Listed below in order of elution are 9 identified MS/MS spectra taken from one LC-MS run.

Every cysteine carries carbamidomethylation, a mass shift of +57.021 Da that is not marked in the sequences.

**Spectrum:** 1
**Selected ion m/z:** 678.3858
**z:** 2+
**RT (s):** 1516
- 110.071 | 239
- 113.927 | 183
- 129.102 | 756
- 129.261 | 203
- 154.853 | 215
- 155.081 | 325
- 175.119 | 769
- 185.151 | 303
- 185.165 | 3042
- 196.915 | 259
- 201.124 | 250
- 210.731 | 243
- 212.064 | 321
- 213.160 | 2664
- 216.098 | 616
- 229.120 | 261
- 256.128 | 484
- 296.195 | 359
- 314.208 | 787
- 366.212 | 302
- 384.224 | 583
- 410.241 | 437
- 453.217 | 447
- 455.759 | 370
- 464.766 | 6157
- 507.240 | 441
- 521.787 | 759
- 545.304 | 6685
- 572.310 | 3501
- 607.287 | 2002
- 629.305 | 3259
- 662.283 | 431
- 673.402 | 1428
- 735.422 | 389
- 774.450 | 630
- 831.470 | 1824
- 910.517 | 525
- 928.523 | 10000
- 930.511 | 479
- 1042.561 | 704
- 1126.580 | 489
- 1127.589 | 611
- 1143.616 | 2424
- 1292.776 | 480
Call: IVTNPGTKPSSVR, probability 0.99
PTMs: none
Error: +0.1 ppm
Organism: Homo sapiens
Precursor neutral mass: 1354.757 Da
Order not shown by the fragments: I1-V2, P9-V12
Fragment ions: 155.081 internal PG; 175.119 y1; 185.165 a2; 201.124 internal VT; 213.160 b2; 216.098 internal TN; 256.128 internal PGT; 296.195 b3-H2O; 314.208 b3; 384.224 internal PGTK; 410.241 b4-H2O; 455.759 y9-H2O++; 464.766 y9++; 521.787 y10++; 545.304 y5; 572.310 y11++; 673.402 y6; 774.450 y7; 831.470 y8; 910.517 y9-H2O; 928.523 y9; 1042.561 y10; 1126.580 y11-NH3; 1127.589 y11-NH3 isotope; 1143.616 y11

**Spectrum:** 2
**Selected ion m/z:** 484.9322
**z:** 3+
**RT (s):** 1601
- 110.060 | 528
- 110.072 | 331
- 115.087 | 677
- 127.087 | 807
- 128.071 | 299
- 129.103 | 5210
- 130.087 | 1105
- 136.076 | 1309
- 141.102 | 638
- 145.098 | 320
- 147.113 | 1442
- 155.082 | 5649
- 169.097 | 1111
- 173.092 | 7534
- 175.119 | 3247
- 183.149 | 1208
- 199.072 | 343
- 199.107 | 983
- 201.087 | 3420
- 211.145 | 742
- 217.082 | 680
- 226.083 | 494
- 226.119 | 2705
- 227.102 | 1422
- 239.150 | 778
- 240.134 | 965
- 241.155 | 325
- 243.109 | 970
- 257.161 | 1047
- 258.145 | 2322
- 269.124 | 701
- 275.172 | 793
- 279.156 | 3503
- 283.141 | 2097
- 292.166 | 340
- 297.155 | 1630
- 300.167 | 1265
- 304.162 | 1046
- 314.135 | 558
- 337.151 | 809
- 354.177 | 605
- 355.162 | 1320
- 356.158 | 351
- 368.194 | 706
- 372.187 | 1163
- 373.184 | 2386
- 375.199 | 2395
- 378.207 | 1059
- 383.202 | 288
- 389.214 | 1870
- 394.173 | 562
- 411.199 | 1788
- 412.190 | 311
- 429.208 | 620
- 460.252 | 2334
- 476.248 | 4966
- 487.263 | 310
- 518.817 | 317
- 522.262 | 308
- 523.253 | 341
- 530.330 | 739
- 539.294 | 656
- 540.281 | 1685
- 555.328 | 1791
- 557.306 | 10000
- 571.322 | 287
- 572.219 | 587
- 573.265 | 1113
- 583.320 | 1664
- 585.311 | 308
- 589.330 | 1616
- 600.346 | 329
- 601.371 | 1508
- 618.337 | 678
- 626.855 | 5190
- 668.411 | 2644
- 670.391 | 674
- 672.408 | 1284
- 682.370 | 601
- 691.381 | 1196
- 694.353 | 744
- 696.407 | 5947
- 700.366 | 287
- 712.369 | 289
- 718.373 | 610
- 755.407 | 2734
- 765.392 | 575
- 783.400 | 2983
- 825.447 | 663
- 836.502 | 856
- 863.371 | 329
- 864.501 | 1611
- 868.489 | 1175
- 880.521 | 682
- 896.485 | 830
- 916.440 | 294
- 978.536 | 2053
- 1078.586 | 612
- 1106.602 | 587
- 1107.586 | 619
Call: AESERPILPANQK, probability 0.99
PTMs: none
Error: +1.1 ppm
Organism: Homo sapiens
Precursor neutral mass: 1451.775 Da
Order not shown by the fragments: S3-E4, P6-I7
Fragment ions: 129.103 y1-H2O; 130.087 y1-NH3; 147.113 y1; 173.092 a2; 201.087 b2; 257.161 y2-H2O; 258.145 y2-NH3; 275.172 y2; 279.156 y5++; 283.141 internal PAN; 372.187 y3-NH3; 373.184 internal SER; 383.202 b7-H2O++; 389.214 y3; 411.199 internal PANQ; 460.252 y4; 518.817 y9++; 540.281 y5-NH3; 557.306 y5; 573.265 b5; 618.337 y11-NH3++; 626.855 y11++; 670.391 y6; 682.370 y12-H2O++; 691.381 y12++; 755.407 a7; 765.392 b7-H2O; 783.400 b7; 868.489 a8; 880.521 y8; 896.485 b8

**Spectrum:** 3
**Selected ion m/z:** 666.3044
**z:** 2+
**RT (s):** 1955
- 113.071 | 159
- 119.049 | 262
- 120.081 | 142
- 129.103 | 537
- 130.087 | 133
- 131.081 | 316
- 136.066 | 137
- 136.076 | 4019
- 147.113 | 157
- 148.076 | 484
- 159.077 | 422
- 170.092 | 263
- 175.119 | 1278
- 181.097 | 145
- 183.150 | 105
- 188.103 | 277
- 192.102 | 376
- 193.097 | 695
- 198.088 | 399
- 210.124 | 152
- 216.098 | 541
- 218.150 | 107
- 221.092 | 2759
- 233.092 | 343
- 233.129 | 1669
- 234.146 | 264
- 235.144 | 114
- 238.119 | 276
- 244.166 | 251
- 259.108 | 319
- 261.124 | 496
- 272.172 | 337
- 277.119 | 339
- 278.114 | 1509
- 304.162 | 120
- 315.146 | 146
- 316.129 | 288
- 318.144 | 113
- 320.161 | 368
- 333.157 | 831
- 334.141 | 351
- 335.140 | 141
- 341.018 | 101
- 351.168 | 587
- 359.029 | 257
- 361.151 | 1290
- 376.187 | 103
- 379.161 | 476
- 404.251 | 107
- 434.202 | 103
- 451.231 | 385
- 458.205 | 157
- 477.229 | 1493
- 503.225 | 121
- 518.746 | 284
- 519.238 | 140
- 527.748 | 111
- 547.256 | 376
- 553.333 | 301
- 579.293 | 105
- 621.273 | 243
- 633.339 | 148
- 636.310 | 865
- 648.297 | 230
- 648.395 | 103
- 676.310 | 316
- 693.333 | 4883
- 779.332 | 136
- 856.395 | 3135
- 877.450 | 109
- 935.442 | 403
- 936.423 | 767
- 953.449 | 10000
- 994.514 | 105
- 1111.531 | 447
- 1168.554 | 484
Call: YGGTPYGGQFER, probability 0.99
PTMs: none
Error: +0.0 ppm
Organism: Homo sapiens
Precursor neutral mass: 1330.594 Da
Order not shown by the fragments: Y1-G2
Fragment ions: 120.081 imm F; 131.081 internal GT-CO; 136.076 imm Y; 159.077 internal GT; 175.119 y1; 193.097 a2; 198.088 internal GGT-H2O; 216.098 internal GGT; 221.092 b2; 233.129 internal PY-CO; 259.108 internal FE-H2O; 261.124 internal PY; 277.119 internal FE; 278.114 b3; 304.162 y2; 318.144 internal PYG; 333.157 internal GQF; 351.168 a4; 361.151 b4-H2O; 379.161 b4; 434.202 y3-NH3; 451.231 y3; 458.205 b5-H2O; 477.229 y8++; 503.225 internal PYGGQ; 518.746 y9-H2O++; 519.238 y9-NH3++; 527.748 y9++; 547.256 y10-H2O++; 579.293 y4; 621.273 b6-H2O; 636.310 y5; 676.310 y6-NH3; 693.333 y6; 856.395 y7; 935.442 y8-H2O; 936.423 y8-NH3; 953.449 y8

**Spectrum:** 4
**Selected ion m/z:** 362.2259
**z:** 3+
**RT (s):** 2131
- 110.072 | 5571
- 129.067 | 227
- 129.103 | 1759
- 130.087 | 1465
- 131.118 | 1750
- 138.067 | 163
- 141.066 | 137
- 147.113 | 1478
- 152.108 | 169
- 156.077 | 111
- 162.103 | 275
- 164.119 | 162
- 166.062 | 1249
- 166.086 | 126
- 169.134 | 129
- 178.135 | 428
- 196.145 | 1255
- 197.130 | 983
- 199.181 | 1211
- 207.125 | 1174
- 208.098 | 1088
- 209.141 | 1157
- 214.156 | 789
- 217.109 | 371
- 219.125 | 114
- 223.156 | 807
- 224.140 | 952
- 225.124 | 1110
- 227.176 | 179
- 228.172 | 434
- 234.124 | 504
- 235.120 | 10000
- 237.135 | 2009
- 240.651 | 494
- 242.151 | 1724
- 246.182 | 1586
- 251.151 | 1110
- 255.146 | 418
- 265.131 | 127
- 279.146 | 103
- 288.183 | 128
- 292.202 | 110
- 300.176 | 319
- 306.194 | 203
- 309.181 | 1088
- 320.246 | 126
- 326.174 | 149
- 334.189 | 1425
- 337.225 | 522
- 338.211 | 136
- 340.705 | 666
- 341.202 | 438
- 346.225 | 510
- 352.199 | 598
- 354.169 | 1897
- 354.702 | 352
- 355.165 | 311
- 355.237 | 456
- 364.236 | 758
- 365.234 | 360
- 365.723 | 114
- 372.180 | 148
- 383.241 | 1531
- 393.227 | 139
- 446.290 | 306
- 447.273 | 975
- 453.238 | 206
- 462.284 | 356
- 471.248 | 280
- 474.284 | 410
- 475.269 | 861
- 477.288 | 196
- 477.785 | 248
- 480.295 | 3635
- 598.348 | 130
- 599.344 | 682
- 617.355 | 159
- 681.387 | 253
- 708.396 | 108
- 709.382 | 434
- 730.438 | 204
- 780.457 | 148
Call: LQLLHPHVK, probability 0.98
PTMs: none
Error: +0.5 ppm
Organism: Homo sapiens
Precursor neutral mass: 1083.656 Da
Order not shown by the fragments: L1-Q2
Fragment ions: 110.072 imm H; 129.103 y1-H2O; 130.087 y1-NH3; 147.113 y1; 214.156 a2; 224.140 b2-H2O; 225.124 b2-NH3; 228.172 y2-H2O; 240.651 y4++; 242.151 b2; 246.182 y2; 309.181 y5++; 334.189 internal PHV; 337.225 b3-H2O; 338.211 b3-NH3; 355.237 b3; 364.236 internal LLH; 365.234 y3-H2O; 365.723 y6++; 372.180 internal HPH; 383.241 y3; 462.284 y4-H2O; 471.248 internal HPHV; 477.785 y8-NH3++; 480.295 y4; 617.355 y5; 730.438 y6

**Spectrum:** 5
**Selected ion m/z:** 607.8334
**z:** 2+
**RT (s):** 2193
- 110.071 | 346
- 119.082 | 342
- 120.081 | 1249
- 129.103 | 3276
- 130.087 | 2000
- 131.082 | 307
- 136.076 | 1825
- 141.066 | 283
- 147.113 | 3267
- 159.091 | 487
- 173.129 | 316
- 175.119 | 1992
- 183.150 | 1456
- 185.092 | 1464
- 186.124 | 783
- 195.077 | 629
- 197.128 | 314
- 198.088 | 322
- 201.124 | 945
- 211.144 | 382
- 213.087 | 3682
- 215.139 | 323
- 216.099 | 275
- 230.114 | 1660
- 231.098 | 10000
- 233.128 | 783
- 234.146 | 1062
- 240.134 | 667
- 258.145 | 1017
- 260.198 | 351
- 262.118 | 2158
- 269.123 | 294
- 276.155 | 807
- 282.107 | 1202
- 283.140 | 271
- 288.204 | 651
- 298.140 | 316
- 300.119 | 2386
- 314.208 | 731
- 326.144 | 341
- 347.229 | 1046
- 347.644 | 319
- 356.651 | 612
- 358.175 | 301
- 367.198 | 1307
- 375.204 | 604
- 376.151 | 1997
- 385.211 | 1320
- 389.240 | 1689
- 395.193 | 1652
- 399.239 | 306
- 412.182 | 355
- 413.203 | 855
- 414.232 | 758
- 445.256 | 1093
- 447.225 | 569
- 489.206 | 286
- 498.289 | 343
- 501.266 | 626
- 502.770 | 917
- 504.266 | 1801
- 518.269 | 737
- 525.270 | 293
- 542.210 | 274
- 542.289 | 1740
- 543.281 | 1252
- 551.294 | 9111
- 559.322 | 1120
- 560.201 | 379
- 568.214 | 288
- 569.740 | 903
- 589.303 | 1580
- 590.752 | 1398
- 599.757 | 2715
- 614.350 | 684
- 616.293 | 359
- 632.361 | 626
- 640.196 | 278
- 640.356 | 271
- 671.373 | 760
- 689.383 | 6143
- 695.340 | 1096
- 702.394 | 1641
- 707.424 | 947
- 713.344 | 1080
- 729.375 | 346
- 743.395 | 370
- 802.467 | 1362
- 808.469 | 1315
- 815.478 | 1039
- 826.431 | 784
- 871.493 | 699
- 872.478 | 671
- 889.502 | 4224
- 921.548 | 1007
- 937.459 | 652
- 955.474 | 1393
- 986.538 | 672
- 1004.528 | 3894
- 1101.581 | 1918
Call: IPDSIGKDIEK, probability 0.99
PTMs: none
Error: -2.6 ppm
Organism: Homo sapiens
Precursor neutral mass: 1213.652 Da
Order not shown by the fragments: none
Fragment ions: 129.103 y1-H2O; 130.087 y1-NH3; 147.113 y1; 183.150 a2; 211.144 b2; 258.145 y2-H2O; 276.155 y2; 282.107 internal PDS-H2O; 300.119 internal PDS; 385.211 a4; 389.240 y3; 395.193 b4-H2O; 413.203 b4; 414.232 internal IGKD; 445.256 y8++; 502.770 y9++; 504.266 y4; 542.289 y10-H2O++; 551.294 y10++; 614.350 y5-H2O; 632.361 y5; 671.373 y6-H2O; 689.383 y6; 802.467 y7; 826.431 b8; 871.493 y8-H2O; 872.478 y8-NH3; 889.502 y8; 1004.528 y9; 1101.581 y10

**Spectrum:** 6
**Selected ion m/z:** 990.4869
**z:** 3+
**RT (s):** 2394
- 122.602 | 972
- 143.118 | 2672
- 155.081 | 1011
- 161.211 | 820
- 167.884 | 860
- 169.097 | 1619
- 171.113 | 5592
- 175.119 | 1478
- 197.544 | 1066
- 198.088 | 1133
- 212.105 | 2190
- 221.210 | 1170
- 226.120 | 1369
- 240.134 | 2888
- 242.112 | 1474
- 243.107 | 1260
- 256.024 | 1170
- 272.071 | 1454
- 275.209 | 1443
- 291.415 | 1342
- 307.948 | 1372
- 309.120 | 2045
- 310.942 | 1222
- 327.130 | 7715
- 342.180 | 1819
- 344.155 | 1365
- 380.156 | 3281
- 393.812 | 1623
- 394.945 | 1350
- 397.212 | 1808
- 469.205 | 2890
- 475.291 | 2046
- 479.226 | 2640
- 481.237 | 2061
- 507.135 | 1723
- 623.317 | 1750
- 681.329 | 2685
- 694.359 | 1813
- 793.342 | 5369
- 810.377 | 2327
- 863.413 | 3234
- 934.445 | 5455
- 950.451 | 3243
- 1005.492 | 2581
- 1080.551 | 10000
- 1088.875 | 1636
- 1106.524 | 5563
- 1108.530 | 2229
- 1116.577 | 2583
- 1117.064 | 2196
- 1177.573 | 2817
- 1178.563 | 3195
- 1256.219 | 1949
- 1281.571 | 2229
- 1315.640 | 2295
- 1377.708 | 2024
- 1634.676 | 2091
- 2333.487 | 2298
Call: VAGNPGGDAAPAATGTAAAASLATAAGSEDAEKK, probability 0.90
PTMs: none
Error: +0.5 ppm
Organism: Homo sapiens
Precursor neutral mass: 2968.439 Da
Order not shown by the fragments: V1-A2, G3-N4, P5-A10, P11-A20, S21-L22, G27-D30, A31-E32
Fragment ions: 143.118 a2; 171.113 b2; 212.105 internal PGG; 240.134 internal AAP; 243.107 internal AGN; 275.209 y2; 327.130 internal PGGD; 342.180 b4; 469.205 internal PGGDAA; 475.291 y4; 479.226 b6-NH3; 793.342 b10-NH3; 810.377 b10; 863.413 y8; 934.445 y9; 1005.492 y10; 1080.551 y24++; 1106.524 y11; 1177.573 y12; 1377.708 y14

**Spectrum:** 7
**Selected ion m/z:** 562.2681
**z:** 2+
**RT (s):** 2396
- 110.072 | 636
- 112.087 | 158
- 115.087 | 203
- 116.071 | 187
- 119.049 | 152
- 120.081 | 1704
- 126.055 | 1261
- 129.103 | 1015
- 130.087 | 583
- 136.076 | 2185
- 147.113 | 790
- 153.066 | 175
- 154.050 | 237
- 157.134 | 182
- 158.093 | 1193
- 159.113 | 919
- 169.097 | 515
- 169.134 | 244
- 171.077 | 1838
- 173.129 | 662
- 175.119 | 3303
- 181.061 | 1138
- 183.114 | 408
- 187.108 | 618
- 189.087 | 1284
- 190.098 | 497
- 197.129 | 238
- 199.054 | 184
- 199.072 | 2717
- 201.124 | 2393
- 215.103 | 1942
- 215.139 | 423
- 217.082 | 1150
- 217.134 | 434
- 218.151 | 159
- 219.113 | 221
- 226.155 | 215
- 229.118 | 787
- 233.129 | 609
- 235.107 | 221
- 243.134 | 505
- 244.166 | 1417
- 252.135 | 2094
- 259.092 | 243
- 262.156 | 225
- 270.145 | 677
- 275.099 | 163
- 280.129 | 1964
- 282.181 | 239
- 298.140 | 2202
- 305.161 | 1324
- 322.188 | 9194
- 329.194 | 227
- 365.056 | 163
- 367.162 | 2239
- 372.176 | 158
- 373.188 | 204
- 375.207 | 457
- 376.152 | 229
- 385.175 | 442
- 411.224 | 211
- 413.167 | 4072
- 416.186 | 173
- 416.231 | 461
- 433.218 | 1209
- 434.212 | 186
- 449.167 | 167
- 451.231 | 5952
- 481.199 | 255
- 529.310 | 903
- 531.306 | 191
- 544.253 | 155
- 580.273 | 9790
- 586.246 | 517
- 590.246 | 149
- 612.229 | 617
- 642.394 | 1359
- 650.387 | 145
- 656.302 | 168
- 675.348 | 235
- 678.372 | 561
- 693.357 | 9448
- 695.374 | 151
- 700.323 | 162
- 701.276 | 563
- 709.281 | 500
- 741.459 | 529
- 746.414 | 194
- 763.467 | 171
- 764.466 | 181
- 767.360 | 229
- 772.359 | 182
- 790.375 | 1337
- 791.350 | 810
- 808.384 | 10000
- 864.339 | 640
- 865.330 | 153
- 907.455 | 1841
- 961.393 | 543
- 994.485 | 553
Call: ESVDLEEFR, probability 0.99
PTMs: none
Error: +2.1 ppm
Organism: Homo sapiens
Precursor neutral mass: 1122.522 Da
Order not shown by the fragments: none
Fragment ions: 112.087 imm R-NH3; 120.081 imm F; 158.093 y1-NH3; 159.113 internal SV-CO; 169.097 internal SV-H2O; 175.119 y1; 187.108 internal SV; 189.087 a2; 199.072 b2-H2O; 201.124 internal DL-CO; 215.103 internal VD; 215.139 internal LE-CO; 217.082 b2; 229.118 internal DL; 243.134 internal LE; 259.092 internal EE; 298.140 b3-H2O; 305.161 y2-NH3; 322.188 y2; 372.176 internal LEE; 413.167 b4-H2O; 433.218 y3-H2O; 451.231 y3; 580.273 y4; 675.348 y5-H2O; 693.357 y5; 790.375 y6-H2O; 791.350 y6-NH3; 808.384 y6; 907.455 y7; 994.485 y8

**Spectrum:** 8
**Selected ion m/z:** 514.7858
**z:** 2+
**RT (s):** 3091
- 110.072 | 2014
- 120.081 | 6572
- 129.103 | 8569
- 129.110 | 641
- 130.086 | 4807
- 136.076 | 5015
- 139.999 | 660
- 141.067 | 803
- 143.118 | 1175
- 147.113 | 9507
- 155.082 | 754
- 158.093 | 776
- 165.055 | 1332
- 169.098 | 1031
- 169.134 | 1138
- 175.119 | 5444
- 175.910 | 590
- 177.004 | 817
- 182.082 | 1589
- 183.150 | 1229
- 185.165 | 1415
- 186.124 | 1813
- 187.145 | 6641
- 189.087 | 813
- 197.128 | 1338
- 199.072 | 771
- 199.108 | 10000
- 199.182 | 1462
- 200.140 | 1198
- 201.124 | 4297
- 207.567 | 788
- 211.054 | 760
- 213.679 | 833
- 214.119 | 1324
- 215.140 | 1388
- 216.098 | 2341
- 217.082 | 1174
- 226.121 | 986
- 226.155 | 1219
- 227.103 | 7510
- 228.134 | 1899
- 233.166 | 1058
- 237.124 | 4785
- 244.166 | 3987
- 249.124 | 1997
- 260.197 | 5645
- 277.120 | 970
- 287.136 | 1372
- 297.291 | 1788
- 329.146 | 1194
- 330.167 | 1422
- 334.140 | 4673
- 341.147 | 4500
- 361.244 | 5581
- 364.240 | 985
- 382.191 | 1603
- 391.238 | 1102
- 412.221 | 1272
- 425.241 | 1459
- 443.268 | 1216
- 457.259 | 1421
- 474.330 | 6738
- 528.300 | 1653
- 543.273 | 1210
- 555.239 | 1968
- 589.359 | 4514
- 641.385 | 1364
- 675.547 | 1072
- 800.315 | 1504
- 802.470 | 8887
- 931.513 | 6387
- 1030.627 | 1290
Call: PENVDITLK, probability 0.99
PTMs: none
Error: +2.0 ppm
Organism: Homo sapiens
Precursor neutral mass: 1027.557 Da
Order not shown by the fragments: none
Fragment ions: 129.103 y1-H2O; 130.086 y1-NH3; 147.113 y1; 186.124 internal NV-CO; 187.145 internal IT-CO; 197.128 internal IT-H2O; 199.108 a2; 214.119 internal NV; 215.140 internal IT; 227.103 b2; 260.197 y2; 329.146 internal NVD; 330.167 internal DIT; 341.147 b3; 361.244 y3; 457.259 y8-H2O++; 474.330 y4; 555.239 b5; 589.359 y5; 802.470 y7; 931.513 y8

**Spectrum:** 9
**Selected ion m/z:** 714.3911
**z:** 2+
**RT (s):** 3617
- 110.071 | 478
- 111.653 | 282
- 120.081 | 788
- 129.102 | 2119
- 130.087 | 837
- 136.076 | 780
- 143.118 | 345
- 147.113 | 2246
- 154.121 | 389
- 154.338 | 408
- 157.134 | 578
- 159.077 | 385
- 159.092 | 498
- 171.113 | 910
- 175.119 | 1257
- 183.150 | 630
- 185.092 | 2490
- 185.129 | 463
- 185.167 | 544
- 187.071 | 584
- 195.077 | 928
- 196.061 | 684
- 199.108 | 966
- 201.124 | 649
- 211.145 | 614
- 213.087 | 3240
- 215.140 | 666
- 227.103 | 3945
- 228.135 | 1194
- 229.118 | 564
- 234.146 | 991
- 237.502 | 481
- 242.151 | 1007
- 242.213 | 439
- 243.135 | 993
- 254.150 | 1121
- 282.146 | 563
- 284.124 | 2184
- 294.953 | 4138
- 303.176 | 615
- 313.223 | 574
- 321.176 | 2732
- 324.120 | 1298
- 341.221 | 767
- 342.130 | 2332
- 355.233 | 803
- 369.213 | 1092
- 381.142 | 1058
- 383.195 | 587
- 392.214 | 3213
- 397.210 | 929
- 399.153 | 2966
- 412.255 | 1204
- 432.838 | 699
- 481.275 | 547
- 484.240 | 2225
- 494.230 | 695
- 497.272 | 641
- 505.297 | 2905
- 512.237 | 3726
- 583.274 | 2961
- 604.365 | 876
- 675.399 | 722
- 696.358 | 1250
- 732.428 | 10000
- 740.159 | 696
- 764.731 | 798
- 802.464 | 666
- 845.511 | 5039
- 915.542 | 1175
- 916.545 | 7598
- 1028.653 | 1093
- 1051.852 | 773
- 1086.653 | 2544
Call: DPEGLALGAVIASSK, probability 0.99
PTMs: none
Error: +0.6 ppm
Organism: Homo sapiens
Precursor neutral mass: 1426.768 Da
Order not shown by the fragments: D1-P2
Fragment ions: 129.102 y1-H2O; 130.087 y1-NH3; 143.118 internal GL-CO; 147.113 y1; 157.134 internal LA-CO; 159.077 internal AS; 171.113 internal GL; 185.092 a2; 185.129 internal LA; 187.071 internal EG; 195.077 b2-H2O; 199.108 internal PE-CO; 213.087 b2; 227.103 internal PE; 228.135 internal GAV; 234.146 y2; 242.151 internal GLA; 284.124 internal PEG; 321.176 y3; 324.120 b3-H2O; 341.221 internal LGAV; 342.130 b3; 355.233 internal GLAL; 381.142 b4-H2O; 392.214 y4; 397.210 internal PEGL; 399.153 b4; 484.240 a5; 494.230 b5-H2O; 505.297 y5; 512.237 b5; 583.274 b6; 604.365 y6; 675.399 y7; 696.358 b7; 732.428 y8; 845.511 y9; 916.545 y10; 1086.653 y12

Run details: The sample was prepared from Homo sapiens. Fragmentation type: HCD.